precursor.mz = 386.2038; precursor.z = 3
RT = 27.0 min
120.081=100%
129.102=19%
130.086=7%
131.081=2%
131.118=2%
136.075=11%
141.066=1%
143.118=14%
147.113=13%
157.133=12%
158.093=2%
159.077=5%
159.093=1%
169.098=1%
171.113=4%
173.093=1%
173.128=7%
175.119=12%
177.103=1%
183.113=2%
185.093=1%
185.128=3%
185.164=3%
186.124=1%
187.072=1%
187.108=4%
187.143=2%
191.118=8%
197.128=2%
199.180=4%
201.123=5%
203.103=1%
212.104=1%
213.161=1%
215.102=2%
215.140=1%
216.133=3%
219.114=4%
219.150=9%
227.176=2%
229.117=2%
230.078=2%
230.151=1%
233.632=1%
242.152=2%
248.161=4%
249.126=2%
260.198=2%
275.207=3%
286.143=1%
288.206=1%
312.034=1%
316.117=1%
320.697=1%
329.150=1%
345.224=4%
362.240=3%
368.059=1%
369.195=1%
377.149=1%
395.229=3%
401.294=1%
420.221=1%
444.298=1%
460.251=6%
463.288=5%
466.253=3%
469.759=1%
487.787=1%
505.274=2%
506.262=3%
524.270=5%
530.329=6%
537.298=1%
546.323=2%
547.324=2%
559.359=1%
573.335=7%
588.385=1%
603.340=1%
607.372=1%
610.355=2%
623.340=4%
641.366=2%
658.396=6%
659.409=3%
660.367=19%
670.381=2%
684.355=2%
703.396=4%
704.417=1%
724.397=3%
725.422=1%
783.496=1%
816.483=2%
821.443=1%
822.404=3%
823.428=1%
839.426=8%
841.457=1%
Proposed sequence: FAVDNFTSKK, probability 0.99
PTMs: none
Formula: C53H81N13O16
Precursor mass error: -2.5 ppm
Bonds covered: 9 of 9
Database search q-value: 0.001
Residues the ladder does not order: none
Peak identities:
- immonium F, 120.081
- y1-H2O, 129.102
- y1, 147.113
- y7, 839.426
- a2, 191.118
- y1-NH3, 130.086
- y4, 463.288
- b2, 219.114
- y6, 724.397
- y3, 362.240
- y2, 275.207
- y7-NH3, 822.404
- y5, 610.355
- y9++, 505.274
- y8++, 469.759
- y7++, 420.221
- DNF internal, 377.149

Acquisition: Enzyme: trypsin. The fragmentation method was HCD, and the measurements were made on Q Exactive HF.